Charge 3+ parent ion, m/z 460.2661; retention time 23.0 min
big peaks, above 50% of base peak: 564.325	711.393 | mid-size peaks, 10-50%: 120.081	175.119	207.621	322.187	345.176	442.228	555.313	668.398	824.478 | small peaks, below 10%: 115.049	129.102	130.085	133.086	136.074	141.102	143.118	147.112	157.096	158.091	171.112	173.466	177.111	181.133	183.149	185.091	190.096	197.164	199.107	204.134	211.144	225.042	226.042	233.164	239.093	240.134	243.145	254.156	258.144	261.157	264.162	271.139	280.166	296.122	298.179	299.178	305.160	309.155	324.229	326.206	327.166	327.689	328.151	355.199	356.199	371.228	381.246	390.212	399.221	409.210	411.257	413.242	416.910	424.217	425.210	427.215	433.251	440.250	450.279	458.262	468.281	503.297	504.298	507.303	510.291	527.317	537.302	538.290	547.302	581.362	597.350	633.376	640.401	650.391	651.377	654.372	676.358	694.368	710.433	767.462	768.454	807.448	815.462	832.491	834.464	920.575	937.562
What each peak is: y_1 = 175.119 | y_2 = 322.187 | y_3 = 564.325 | y_4 = 711.393 | y_4++ = 356.199 | y_5 = 824.478 | y_6 = 937.562 | b_2 = 258.144 | b_3 = 345.176 | b_4 = 442.228 | b_5 = 555.313 | b_6 = 668.398 | b_7 = 815.462 | y_1-NH3 = 158.091 | y_2-NH3 = 305.160 | y_3-NH3 = 547.302 | y_4-NH3 = 694.368 | y_5-NH3 = 807.448 | b_2-H2O = 240.134 | b_3-H2O = 327.166 | b_3-NH3 = 328.151 | b_4-H2O = 424.217 | b_5-H2O = 537.302 | b_5-NH3 = 538.290 | b_6-H2O = 650.391 | b_6-NH3 = 651.377 | a_5 = 527.317 | a_6 = 640.401 | SP-CO internal = 157.096 | PL-CO internal = 183.149 | SP internal = 185.091 | PL internal = 211.144 | LF-CO internal = 233.164 | LF internal = 261.157 | PLL internal = 324.229 | FK(gg) internal = 390.212 | SPLL internal = 411.257 | ESPL internal = 427.215 | LFK(gg) internal = 503.297 | Imm-F = 120.081
Candidate peptides:
* KESPLLFK(gg)FR (99%)
Calculated monoisotopic mass: 1377.7769 Da
Precursor mass error: -0.3 ppm
Cleavages seen: 8 of 9
Protein: Moesin (Msn, P26041)
Position in protein: 72-81
Protein's organism: Mus musculus
Neutral mass: 1377.776 Da
Stretches of unproven order: K1-E2

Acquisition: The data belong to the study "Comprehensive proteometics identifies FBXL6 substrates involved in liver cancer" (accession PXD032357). Sample organism: Mus musculus. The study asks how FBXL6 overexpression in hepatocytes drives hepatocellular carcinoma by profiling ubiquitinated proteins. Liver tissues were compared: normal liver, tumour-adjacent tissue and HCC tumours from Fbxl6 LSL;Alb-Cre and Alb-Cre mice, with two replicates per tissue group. Sample details: material: liver tissue; health: tumour-adjacent tissue. The enzyme used for digestion was trypsin. Fragmentation was carried out by HCD, with Orbitrap Fusion as the instrument.